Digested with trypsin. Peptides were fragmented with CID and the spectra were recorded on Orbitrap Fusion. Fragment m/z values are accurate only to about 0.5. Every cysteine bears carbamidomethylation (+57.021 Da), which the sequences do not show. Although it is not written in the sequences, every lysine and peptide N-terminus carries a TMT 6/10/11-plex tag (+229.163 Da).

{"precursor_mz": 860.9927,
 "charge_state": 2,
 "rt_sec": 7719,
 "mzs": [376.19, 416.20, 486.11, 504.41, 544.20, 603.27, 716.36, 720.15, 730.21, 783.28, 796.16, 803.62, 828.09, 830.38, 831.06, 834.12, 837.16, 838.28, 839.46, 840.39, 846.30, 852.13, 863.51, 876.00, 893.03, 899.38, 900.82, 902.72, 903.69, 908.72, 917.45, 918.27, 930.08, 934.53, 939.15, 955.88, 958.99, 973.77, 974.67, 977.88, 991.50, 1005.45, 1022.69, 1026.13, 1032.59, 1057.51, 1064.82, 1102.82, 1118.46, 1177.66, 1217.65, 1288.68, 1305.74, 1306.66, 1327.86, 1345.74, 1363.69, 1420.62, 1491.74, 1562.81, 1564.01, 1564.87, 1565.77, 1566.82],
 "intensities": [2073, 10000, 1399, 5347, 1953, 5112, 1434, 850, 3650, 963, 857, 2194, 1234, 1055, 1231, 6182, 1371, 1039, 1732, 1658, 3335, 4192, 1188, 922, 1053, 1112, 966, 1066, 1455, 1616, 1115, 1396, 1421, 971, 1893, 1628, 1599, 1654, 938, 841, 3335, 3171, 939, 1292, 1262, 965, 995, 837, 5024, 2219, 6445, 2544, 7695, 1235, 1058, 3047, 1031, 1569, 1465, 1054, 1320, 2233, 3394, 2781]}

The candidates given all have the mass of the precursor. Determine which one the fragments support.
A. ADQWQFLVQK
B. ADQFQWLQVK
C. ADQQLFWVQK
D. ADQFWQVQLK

A, peptide ADQWQFLVQK.

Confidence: very strong, 99%
Marked peaks: y1 = 376.19 | y2 = 504.41 | y3 = 603.27 | y4 = 716.36 | y5 = 863.51 | y6 = 991.50 | y7 = 1177.66 | y8 = 1305.74 | y9 = 1420.62 | b2 = 416.20 | b3 = 544.20 | b4 = 730.21 | b6 = 1005.45 | b7 = 1118.46 | b8 = 1217.65 | b9 = 1345.74 | y8-NH3 = 1288.68 | precursor-H2O++ = 852.13 | y8 M+1 = 1306.66